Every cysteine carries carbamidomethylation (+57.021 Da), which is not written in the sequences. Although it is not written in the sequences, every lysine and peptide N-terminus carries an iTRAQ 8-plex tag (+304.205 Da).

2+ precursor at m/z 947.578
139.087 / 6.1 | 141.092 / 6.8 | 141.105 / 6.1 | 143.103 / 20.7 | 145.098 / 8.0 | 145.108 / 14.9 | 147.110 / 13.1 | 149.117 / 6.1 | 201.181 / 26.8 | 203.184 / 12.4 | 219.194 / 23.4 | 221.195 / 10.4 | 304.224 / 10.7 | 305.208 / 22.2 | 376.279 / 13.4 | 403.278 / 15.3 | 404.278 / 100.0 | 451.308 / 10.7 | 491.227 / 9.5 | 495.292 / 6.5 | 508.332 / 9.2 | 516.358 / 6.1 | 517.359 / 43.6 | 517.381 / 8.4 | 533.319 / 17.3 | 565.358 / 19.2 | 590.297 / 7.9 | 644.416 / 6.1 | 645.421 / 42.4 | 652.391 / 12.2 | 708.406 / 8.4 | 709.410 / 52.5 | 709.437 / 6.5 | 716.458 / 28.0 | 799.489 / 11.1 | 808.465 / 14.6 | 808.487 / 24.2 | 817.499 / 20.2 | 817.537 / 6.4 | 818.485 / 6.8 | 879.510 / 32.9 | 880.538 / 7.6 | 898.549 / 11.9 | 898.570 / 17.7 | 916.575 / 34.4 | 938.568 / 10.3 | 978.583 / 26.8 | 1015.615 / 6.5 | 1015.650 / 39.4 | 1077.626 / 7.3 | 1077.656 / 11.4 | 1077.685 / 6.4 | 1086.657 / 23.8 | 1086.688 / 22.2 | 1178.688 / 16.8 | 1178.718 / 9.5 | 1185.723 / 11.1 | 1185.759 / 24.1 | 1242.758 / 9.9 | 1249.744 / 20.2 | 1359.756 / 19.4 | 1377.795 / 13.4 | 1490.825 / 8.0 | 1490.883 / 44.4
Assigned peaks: y2+ = 508.332 | y3+ = 565.358 | y4+ = 652.391 | y5+ = 709.410 | y6+ = 808.487 | y7+ = 879.510 | y8+ = 978.583 | y9+ = 1077.656 | y10+ = 1178.718 | y11+ = 1249.744 | y12+ = 1377.795 | y13+ = 1490.883 | b1+ = 404.278 | b2+ = 517.359 | b3+ = 645.421 | b4+ = 716.458 | b5+ = 817.499 | b6+ = 916.575 | b7+ = 1015.650 | b8+ = 1086.688 | b9+ = 1185.759 | b10+ = 1242.758 | b5-H2O+ = 799.489 | b6-H2O+ = 898.570 | a1+ = 376.279 | prec-H2O++ = 938.568
Candidates, best first:
- VLQATVVAVGSGGK, 99%
Chemical formula: C70[13C]14H148N22[15N]2O24; Calculated monoisotopic mass: 1893.1509 Da; Explained intensity: 61%; Cleavages seen: 12 of 13; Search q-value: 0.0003; Measured neutral mass: 1893.141 Da

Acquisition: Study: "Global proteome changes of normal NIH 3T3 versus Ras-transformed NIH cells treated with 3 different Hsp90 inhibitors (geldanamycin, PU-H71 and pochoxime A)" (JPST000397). The specimen is from Mus musculus. Peptides were generated by digestion with trypsin. Mass spectrometer: TripleTOF 5600.